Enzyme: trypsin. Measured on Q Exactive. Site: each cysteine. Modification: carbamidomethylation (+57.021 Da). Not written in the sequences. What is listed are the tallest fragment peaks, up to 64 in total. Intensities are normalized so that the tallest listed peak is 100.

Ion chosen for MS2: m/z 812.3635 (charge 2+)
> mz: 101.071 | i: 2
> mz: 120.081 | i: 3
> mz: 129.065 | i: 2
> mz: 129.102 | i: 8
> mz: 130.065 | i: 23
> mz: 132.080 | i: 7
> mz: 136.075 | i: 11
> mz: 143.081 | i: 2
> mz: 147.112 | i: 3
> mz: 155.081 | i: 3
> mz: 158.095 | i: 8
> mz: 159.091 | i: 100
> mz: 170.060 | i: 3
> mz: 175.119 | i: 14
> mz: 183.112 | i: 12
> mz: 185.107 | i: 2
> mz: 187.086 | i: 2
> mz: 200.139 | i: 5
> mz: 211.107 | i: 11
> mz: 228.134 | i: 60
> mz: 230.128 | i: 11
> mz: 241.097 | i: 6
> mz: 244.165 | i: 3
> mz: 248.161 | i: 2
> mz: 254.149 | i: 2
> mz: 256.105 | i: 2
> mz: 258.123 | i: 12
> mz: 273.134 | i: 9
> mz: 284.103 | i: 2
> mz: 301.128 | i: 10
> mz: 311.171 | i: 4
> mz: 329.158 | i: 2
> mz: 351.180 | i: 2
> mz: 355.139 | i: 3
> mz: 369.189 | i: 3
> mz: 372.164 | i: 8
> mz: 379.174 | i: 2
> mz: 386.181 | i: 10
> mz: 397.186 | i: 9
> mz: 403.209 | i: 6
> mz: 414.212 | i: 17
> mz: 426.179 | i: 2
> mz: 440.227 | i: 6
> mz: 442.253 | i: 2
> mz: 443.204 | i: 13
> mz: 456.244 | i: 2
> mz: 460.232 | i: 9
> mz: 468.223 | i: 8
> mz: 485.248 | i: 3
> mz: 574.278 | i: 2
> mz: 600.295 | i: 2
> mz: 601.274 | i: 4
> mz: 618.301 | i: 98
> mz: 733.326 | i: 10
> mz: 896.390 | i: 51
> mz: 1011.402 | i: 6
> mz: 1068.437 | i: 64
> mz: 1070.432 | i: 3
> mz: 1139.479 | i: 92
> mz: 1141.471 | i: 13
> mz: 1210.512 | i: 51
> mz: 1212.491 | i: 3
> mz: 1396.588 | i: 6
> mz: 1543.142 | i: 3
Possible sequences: {"LNWAAGDYDGTGPMR": "confident, 99%"}
Chemical formula: C70H102N20O23S | Precursor error: -1.4 ppm | Share of listed intensity explained: 83% | Cleavages seen: 10 of 14 | From protein: Uncharacterized protein (HMPREF9195_02279, A0AA87TE37) | Position in protein: 276-290 | Stretches of unproven order: L1-N2, G6-D7, G10-T11, P13-M14
Peak labels:
m/z 101.071: int. AG-CO
m/z 129.065: int. AG
m/z 136.075: imm Y
m/z 143.081: int. AA
m/z 155.081: int. GP
m/z 159.091: imm W
m/z 175.119: y1
m/z 200.139: a2
m/z 211.107: b2-NH3
m/z 228.134: b2
m/z 230.128: int. WA-CO
m/z 258.123: int. WA
m/z 273.134: int. NW-CO
m/z 301.128: int. NW
m/z 329.158: int. WAA
m/z 372.164: int. NWA
m/z 386.181: y3-NH3
m/z 397.186: b3-NH3
m/z 403.209: y3
m/z 414.212: b3
m/z 443.204: y4-NH3
m/z 460.232: y4
m/z 468.223: b4-NH3
m/z 485.248: b4
m/z 600.295: y6-H2O
m/z 601.274: y6-NH3
m/z 618.301: y6
m/z 733.326: y7
m/z 896.390: y8
m/z 1068.437: y10
m/z 1139.479: y11
m/z 1210.512: y12
m/z 1396.588: y13